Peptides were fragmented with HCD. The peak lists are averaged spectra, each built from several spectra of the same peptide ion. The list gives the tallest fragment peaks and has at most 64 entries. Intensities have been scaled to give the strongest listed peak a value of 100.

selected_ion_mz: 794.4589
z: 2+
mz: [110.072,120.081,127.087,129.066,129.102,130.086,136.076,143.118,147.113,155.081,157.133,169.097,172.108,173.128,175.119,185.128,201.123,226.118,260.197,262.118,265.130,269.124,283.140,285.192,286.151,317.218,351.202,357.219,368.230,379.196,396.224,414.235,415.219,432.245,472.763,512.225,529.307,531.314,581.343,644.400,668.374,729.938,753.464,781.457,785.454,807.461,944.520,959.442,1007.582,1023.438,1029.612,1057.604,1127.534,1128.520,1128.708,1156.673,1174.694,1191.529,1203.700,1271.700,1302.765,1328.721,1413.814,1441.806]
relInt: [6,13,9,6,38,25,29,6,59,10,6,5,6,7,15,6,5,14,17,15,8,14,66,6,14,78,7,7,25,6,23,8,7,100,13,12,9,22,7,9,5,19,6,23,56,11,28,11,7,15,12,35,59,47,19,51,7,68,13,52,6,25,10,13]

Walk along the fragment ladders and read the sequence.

The precursor at m/z 794.4589, charge 2+, has a neutral mass of 1586.903 Da.

y fragments, read from the C-terminus, starting with one water and one proton (19.018):
y1 147.113: +128.095 = K
y2 260.197: +113.084 = L/I
y3 317.218: +57.021 = G
y4 432.245: +115.027 = maybe D
y5 531.314: +99.069 = V
y6 644.400: +113.086 = L/I
y7 807.461: +163.061 = Y
y9 1007.582: +200.121 = maybe L/I + S, or T + V; order not shown
y11 1203.700: +196.118 = maybe P + V; order not shown
y12 1302.765: +99.065 = V
From: last y ion; to: whole peptide (MH+); difference: 285.15 = maybe E + R, or V + W; order not shown

Stepping through the b ions from the N-terminus, beginning from a proton (1.007):
b2 286.151: +285.144 = maybe E + R, or V + W; order not shown
b(n) 581.343: +295.192 = an unread stretch
b(n) 668.374: +87.031 = S
b(n) 781.457: +113.083 = L/I
b(n) 944.520: +163.063 = Y
b(n) 1057.604: +113.084 = L/I
b(n) 1156.673: +99.069 = V
b(n) 1271.700: +115.027 = maybe D
b(n) 1328.721: +57.021 = G
b(n) 1441.806: +113.085 = L/I
The whole peptide (MH+ - H2O) lies 128.09 above the last b ion, matching K

So far the sequence reads (285.144 Da)V(196.118 Da)SLYLV(115.027 Da)GLK, with masses in place of the unread parts. L is written for L/I.

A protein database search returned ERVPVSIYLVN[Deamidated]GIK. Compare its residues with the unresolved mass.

285.144 = ER (calculated 285.144)
196.118 = PV (calculated 196.121)
115.027 = N[Deamidated] (calculated 115.027)
The peptide's calculated mass is 1586.903 Da.

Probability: 0.99
Ions assigned: 432.245 -> y4, 317.218 -> y3, 147.113 -> y1, 785.454 -> precursor-18^2, 1271.700 -> b11, 1156.673 -> b10, 129.102 -> y1-18, 1057.604 -> b9, 136.076 -> imm Y, 944.520 -> b8, 1328.721 -> b12, 130.086 -> y1-17, 781.457 -> b7, 531.314 -> y5, 729.938 -> y13^2, 260.197 -> y2, 286.151 -> b2, 269.124 -> b2-17, 1441.806 -> b13, 472.763 -> b8^2, 1203.700 -> y11, 1029.612 -> a9, 807.461 -> y7, 1413.814 -> a13, 529.307 -> b9^2, 644.400 -> y6, 414.235 -> y4-18, 173.128 -> SI-28 internal, 1007.582 -> y9, 415.219 -> y4-17, 581.343 -> b5, 753.464 -> a7, 1302.765 -> y12, 201.123 -> SI internal, 668.374 -> b6